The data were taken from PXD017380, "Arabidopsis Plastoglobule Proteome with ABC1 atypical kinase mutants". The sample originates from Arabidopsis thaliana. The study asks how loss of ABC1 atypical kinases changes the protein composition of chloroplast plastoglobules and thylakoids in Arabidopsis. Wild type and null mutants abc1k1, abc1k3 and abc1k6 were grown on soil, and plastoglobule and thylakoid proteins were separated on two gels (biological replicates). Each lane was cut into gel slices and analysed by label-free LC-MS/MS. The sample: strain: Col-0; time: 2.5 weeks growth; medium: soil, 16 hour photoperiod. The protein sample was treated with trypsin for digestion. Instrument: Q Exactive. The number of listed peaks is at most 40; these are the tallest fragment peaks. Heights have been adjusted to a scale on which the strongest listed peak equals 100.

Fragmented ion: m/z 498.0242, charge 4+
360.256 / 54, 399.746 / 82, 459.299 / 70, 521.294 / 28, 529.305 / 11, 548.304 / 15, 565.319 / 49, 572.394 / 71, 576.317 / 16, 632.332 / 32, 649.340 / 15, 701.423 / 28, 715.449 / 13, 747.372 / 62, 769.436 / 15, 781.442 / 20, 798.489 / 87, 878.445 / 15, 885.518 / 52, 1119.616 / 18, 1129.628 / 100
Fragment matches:
* 459.299 = y4
* 572.394 = y5
* 701.423 = y6
* 798.489 = y7
* 399.746 = y7++
* 885.518 = y8
* 1129.628 = y10
* 565.319 = y10++
* 781.442 = y7-NH3
Peptide matches:
#1 ELADTTTKPFSPEIVGKR: 0.90
Intensity explained: 66% | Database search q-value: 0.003 | Cleavage: one end was not made by the enzyme